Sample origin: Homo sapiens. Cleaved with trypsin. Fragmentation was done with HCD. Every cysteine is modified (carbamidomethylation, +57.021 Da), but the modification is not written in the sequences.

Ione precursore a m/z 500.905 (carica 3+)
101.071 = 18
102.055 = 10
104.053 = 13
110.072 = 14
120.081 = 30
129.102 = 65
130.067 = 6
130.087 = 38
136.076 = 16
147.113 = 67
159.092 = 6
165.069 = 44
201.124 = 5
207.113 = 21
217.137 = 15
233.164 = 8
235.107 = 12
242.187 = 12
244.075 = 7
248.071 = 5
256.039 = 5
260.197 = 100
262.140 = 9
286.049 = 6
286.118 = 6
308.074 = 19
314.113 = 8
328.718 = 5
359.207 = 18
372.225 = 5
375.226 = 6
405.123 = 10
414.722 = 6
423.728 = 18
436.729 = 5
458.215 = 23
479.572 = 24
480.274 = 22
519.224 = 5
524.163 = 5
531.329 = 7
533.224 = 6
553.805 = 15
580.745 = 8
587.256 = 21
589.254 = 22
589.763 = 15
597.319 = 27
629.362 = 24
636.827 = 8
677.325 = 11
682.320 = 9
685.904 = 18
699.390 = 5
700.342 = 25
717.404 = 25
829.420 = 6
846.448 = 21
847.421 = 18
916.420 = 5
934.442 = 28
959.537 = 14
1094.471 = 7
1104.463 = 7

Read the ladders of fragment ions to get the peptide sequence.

The 3+ precursor at m/z 500.905 corresponds to a neutral mass of 1499.693 Da.

Reading from the C-terminal end, the y series starts at water plus a proton (19.018):
y1 147.113: +128.095 = K
y2 260.197: +113.084 = L/I
y3 375.226: +115.029 = D
y4 531.329: +156.103 = R
y5 717.404: +186.075 = W
y6 846.448: +129.044 = E
y7 959.537: +113.089 = L/I
Going from the last y ion to the whole peptide (MH+): 541.16 = residues not identified by this step

That gives {541.16}LEWRDLK; these steps do not settle the rest. L = Leu or Ile.

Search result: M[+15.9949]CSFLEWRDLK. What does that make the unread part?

- M[+15.9949]C[+57.0215]SF: calculated 541.166, observed 541.16
Calculated mass 1499.690 Da; observed 1499.693 Da.

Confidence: 99%
Marked peaks: 102.06 -> imm(E), 104.05 -> imm(M), 120.08 -> imm(F), 129.10 -> y1-H2O, 130.09 -> y1-NH3, 147.11 -> y1, 159.09 -> imm(W), 207.11 -> internal SF-CO, 235.11 -> internal SF, 242.19 -> y2-H2O, 244.08 -> b2-CH4SO, 248.07 -> internal CS, 260.20 -> y2, 308.07 -> b2, 359.21 -> y5^2+, 375.23 -> y3, 414.72 -> y6-H2O^2+, 423.73 -> y6^2+, 458.22 -> internal WRD, 479.57 -> precursor-CH4SO^3+, 480.27 -> y7^2+, 524.16 -> b4-H2O, 531.33 -> y4, 553.81 -> y8^2+, 587.26 -> internal EWRD, 597.32 -> y9^2+, 699.39 -> y5-H2O, 717.40 -> y5, 829.42 -> y6-NH3, 846.45 -> y6, 959.54 -> y7